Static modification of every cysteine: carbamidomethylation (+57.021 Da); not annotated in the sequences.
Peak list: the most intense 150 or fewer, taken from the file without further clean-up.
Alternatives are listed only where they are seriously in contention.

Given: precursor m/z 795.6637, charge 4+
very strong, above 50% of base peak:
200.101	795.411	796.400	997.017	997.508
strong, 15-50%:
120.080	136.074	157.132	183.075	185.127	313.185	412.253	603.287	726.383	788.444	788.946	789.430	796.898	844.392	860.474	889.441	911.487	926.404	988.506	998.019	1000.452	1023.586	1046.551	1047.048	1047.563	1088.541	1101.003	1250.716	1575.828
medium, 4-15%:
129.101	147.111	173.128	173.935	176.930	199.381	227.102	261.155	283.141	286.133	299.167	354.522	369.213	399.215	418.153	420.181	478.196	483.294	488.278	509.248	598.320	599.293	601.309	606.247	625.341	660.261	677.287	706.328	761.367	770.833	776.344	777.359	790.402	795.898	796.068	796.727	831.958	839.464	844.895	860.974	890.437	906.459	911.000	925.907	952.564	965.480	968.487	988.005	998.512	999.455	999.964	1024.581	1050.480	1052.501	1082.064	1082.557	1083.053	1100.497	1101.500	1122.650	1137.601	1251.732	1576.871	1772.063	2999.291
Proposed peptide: AQIVADYQQAVGDTGSPEVQVALLTHNINK, probability 99%
Mods: none
Chemical formula: C138H223N39O47
Theoretical neutral mass: 3178.6259 Da
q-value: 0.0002
Precursor neutral mass: 3178.626 Da
Stretches of unproven order: A1-Q2, P17-V19, N27-I28
Peak assignments:
- 129.10: y1-18
- 136.07: immonium Y
- 147.11: y1
- 157.13: internal AL-28
- 183.08: b2-17
- 185.13: internal AL
- 200.10: b2
- 227.10: internal PE
- 261.16: y2
- 313.19: b3
- 412.25: b4
- 483.29: b5
- 488.28: y4
- 598.32: b6
- 625.34: y5
- 726.38: y6
- 761.37: b7
- 788.44: y14^2+
- 788.95: y14^2+ M+1
- 831.96: y15^2+
- 839.46: y7
- 860.47: y16^2+
- 860.97: y16^2+ M+1
- 889.44: b8
- 890.44: b8 M+1
- 911.00: y17^2+
- 952.56: y8
- 968.49: y18^2+
- 988.01: y19-18^2+
- 988.51: y19-18^2+ M+1
- 997.02: y19^2+
- 1000.45: b9-17
- 1023.59: y9
- 1024.58: y9 M+1
- 1046.55: y20^2+
- 1047.05: y20^2+ M+1
- 1082.06: y21^2+
- 1082.56: y21^2+ M+1
- 1083.05: y21^2+ M+2
- 1088.54: b10
- 1122.65: y10
- 1137.60: y22-17^2+
- 1250.72: y11

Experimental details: Digestion was done with trypsin. Fragmentation by HCD; spectra measured on Orbitrap Exploris 480.